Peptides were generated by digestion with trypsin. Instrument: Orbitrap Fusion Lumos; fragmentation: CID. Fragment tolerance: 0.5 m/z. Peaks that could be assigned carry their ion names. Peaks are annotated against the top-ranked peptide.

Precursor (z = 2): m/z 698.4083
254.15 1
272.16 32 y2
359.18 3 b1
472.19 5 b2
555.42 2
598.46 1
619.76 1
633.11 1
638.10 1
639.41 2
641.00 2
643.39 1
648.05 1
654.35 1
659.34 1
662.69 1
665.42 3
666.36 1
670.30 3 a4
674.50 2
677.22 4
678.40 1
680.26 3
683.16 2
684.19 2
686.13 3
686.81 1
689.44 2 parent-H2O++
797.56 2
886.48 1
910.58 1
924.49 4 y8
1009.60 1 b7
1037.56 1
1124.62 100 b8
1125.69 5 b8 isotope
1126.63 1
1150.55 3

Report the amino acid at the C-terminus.
That is arginine (R).

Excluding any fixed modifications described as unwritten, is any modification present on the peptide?
The answer is yes: a TMT 6/10/11-plex tag on the N-terminus.

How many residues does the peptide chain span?
Number of residues: 10.

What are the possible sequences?
[TMT6plex]-EIPEVLVDPR (99%)

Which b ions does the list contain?
b1, b2, b7 and b8.